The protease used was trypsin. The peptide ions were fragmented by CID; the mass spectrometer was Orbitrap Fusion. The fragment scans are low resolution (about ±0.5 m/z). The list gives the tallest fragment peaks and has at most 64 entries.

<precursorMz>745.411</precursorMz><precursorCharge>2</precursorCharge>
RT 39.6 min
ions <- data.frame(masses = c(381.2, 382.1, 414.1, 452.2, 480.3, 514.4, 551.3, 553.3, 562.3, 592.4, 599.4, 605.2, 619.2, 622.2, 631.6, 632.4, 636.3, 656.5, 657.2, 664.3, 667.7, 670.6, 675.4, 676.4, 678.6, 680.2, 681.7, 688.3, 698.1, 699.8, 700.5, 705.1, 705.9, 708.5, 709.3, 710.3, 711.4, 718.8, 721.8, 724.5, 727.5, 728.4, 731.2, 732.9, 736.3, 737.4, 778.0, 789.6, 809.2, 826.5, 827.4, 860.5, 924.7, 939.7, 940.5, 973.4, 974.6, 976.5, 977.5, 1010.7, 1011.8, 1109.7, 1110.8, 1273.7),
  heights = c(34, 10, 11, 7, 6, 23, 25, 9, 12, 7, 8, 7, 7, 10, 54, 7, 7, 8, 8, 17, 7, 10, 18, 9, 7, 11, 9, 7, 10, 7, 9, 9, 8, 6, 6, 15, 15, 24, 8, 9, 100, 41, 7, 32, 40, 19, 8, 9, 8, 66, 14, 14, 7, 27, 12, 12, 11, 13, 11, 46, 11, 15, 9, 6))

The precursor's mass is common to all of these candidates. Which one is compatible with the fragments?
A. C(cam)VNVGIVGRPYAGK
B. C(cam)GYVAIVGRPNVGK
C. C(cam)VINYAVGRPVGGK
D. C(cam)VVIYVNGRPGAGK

B; C(cam)GYVAIVGRPNVGK.

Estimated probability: 99%
Marked peaks:
b3 381.2
b3 M+1 382.1
a4 452.2
b4 480.3
y5 514.4
b5 551.3
a6 636.3
b6 664.3
y7 727.5
y7 M+1 728.4
prec-H2O++ 736.3
y8 826.5
y8 M+1 827.4
y9 939.7
y9 M+1 940.5
b9 976.5
y10 1010.7
y10 M+1 1011.8
y11 1109.7
y11 M+1 1110.8